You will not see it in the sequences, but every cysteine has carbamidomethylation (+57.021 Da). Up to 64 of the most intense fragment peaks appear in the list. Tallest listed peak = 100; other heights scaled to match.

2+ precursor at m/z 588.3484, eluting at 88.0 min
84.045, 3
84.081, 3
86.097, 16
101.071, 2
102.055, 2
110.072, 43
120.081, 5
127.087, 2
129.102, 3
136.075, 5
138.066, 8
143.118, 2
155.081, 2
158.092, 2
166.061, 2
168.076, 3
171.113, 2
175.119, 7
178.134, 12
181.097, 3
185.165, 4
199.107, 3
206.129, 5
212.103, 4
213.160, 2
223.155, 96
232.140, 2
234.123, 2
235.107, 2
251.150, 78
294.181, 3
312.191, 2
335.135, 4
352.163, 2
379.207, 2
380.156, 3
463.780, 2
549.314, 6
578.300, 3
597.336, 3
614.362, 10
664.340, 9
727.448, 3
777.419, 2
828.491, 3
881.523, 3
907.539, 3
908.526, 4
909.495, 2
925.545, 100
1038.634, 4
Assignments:
* 86.097 = immonium L/I
* 110.072 = immonium H
* 143.118 = LG-CO internal
* 158.092 = y1-NH3
* 171.113 = LG internal
* 175.119 = y1
* 181.097 = PT-H2O internal
* 199.107 = PT internal
* 223.155 = a2
* 251.150 = b2
* 294.181 = LPT-H2O internal
* 312.191 = LPT internal
* 597.336 = y6-NH3
* 614.362 = y6
* 727.448 = y7
* 828.491 = y8
* 907.539 = y9-H2O
* 908.526 = y9-NH3
* 925.545 = y9
* 1038.634 = y10
Sequence: HLPTLPTLGAR
Certainty: 99%
Modifications: none | Explained intensity: 78% | Cleavages seen: 6 of 10 | Order taken from the database: P6-A10

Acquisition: This one is from Glycine max. The sample: material: leaf; setting: growth chamber, vermiculite; time: 28 days after planting. Protease: trypsin. Run on Q Exactive HF.